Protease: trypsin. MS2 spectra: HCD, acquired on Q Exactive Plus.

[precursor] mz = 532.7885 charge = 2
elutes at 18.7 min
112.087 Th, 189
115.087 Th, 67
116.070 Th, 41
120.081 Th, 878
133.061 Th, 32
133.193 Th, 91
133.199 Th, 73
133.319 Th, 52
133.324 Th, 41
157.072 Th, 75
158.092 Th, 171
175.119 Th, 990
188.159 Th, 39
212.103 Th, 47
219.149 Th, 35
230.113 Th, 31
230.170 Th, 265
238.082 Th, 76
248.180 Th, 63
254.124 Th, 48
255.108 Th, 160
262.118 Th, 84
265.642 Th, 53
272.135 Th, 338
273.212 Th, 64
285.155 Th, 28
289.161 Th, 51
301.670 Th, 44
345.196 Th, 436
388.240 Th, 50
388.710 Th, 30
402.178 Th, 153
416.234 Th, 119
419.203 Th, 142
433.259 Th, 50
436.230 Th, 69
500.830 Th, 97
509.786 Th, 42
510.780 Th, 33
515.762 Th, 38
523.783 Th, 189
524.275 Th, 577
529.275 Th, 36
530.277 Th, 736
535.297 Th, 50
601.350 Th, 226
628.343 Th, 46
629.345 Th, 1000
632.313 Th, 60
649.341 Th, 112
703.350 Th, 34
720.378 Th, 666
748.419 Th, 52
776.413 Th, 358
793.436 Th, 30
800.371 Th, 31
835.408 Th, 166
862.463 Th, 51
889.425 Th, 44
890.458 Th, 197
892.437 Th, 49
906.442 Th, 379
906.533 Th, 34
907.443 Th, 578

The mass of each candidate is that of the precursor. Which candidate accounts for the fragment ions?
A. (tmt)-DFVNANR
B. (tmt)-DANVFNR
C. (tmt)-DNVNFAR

Answer: B
Match counts for b and y ions: 6 for A, 12 for B and 4 for C.

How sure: 99%
Assigned peaks: imm(R-NH3) (112.087), imm(F) (120.081), y1-NH3 (158.092), y1 (175.119), whole tag (230.170), FN internal (262.118), y2-NH3 (272.135), ANV internal (285.155), y2 (289.161), b1 (345.196), a2 (388.240), b2 (416.234), y3-NH3 (419.203), y3 (436.230), precursor-H2O²⁺ (523.783), precursor-NH3²⁺ (524.275), b3 (530.277), y4 (535.297), a4 (601.350), b4 (629.345), y5-NH3 (632.313), y5 (649.341), y6-NH3 (703.350), y6 (720.378), a5 (748.419), b5 (776.413), a6 (862.463), b6 (890.458)